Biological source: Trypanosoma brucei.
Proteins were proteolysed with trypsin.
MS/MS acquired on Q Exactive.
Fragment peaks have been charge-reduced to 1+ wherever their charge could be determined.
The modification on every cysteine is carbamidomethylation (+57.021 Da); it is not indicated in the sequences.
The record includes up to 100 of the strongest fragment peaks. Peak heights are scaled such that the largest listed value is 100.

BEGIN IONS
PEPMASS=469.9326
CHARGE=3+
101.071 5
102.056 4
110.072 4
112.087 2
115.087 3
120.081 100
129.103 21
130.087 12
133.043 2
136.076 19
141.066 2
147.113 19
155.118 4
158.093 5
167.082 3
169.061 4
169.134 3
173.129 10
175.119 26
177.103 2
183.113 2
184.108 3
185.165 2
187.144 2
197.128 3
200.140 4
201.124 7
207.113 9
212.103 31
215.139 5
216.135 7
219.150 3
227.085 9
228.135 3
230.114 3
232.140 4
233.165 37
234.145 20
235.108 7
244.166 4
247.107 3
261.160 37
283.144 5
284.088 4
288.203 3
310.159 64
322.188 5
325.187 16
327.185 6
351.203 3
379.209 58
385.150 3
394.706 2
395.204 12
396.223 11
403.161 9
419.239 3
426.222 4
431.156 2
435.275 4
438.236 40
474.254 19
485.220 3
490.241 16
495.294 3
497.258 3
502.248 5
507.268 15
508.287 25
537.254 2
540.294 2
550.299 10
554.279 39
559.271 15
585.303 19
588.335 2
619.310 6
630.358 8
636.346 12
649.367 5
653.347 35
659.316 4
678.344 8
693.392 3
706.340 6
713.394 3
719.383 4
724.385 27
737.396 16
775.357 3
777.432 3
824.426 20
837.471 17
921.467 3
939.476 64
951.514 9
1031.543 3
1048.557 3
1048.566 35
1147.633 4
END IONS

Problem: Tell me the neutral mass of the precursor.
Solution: 1406.776 Da, the result of (m/z minus 1.00728) times 3.

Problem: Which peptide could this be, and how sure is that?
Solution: LFVPNLAVGAHNR 99%

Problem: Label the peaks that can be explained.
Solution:
| m/z | ion |
|---|---|
| 175.12 | y1 |
| 426.22 | y3 |
| 497.26 | y4 |
| 554.28 | y5 |
| 653.35 | y6 |
| 724.39 | y7 |
| 837.47 | y8 |
| 419.24 | y8^2+ |
| 951.51 | y9 |
| 1048.57 | y10 |
| 1147.63 | y11 |
| 261.16 | b2 |
| 158.09 | y1-NH3 |
| 537.25 | y5-NH3 |
| 1031.54 | y10-NH3 |
| 233.17 | a2 |
| 228.14 | int. AVG |
| 325.19 | int. PNL |
| 396.22 | int. PNLA |
| 495.29 | int. PNLAV |
| 110.07 | imm(H) |
| 112.09 | imm(R-NH3) |
| 120.08 | imm(F) |

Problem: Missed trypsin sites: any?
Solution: Zero.

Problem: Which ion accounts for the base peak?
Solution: That's imm(F) at m/z 120.081, in other words the immonium ion of phenylalanine.

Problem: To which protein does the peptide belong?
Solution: Transcription initiation protein, putative (30M24.65, Q586U1), residues 344 to 356.

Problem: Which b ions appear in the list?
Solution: b2.